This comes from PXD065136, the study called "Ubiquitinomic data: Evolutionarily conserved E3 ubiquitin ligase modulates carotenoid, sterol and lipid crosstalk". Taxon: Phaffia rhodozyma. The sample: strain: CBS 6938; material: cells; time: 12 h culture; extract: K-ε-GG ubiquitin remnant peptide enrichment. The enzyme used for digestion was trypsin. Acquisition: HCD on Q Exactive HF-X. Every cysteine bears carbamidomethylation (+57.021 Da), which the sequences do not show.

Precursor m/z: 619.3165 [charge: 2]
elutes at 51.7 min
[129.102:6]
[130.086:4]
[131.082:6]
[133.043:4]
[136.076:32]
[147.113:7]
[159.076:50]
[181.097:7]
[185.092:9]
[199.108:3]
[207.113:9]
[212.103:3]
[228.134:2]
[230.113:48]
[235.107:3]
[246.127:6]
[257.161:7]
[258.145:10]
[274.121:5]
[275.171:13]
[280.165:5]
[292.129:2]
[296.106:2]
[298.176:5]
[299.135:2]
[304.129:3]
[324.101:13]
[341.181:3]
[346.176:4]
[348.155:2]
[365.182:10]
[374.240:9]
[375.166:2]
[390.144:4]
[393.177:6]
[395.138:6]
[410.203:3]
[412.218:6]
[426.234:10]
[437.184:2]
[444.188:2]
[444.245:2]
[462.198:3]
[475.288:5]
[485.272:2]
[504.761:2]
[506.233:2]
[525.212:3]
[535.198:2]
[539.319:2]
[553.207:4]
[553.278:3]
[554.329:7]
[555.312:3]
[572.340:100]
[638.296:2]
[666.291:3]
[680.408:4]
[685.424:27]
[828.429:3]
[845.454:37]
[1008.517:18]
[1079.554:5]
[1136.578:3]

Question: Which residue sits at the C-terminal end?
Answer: The residue is lysine (K).

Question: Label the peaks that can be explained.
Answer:
129.102  y1-18
130.086  y1-17
131.082  a2
133.043  imm(C(cam))
136.076  imm(Y)
147.113  y1
159.076  b2
181.097  int. PT-18
199.108  int. PT
207.113  int. AY-28
212.103  b3-18
228.134  int. VQ
230.113  b3
235.107  int. AY
246.127  int. CI-28
257.161  y2-18
258.145  y2-17
274.121  int. CI
275.171  y2
280.165  int. PTV-18
292.129  int. GAY
296.106  int. YC-28
298.176  int. PTV
324.101  int. YC
365.182  a4
374.240  y3
375.166  b4-18
393.177  b4
395.138  int. AYC
426.234  int. PTVQ
437.184  int. YCI
475.288  y4
504.761  y8^2
525.212  a5
535.198  b5-18
553.207  b5
554.329  y5-18
555.312  y5-17
572.340  y5
638.296  a6
666.291  b6
685.424  y6
828.429  y7-17
845.454  y7
1008.517  y8
1079.554  y9
1136.578  y10

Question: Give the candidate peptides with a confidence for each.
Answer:
  TGAYCIPTVQK	99%

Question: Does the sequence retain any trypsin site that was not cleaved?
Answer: Zero missed sites.

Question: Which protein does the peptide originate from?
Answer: ATP-dependent RNA helicase DBP9 (A0A0F7SLI6), residues 61 to 71.

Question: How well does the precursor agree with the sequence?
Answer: Referenced to the computed m/z of 619.3159, the error is +1.0 ppm.

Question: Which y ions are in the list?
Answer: y1, y2, y3, y4, y5, y6, y7, y8, y9 and y10.